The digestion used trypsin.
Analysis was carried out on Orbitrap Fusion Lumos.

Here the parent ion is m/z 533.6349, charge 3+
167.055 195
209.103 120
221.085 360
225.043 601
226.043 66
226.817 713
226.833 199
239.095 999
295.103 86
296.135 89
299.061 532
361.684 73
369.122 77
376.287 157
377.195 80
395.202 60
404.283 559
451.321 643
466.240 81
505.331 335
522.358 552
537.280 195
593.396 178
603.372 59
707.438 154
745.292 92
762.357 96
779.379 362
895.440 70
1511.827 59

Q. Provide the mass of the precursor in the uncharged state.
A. Using (m/z − 1.00728) × 3, the mass is 1597.883 Da.

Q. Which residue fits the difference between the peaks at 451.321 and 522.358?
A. The peaks are 71.037 apart, matching alanine (A) with residue mass 71.037.

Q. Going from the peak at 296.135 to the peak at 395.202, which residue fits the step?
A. Subtraction gives 99.067, which matches the residue mass of valine (V) (99.068).

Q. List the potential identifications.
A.
1) AHSVAAQGGINAAK(+304.21): 99%

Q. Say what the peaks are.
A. {"b2+": 209.103, "b3+": 296.135, "b8++": 361.684, "b4-H2O+": 377.195, "b4+": 395.202, "y1+": 451.321, "b5+": 466.240, "y2-NH3+": 505.331, "y2+": 522.358, "b6+": 537.280, "y3+": 593.396, "y4+": 707.438, "b9-NH3+": 762.357, "b9+": 779.379}

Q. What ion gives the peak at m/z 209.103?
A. The ion b2+ accounts for m/z 209.103: the first 2 residues (AH), charge 1+.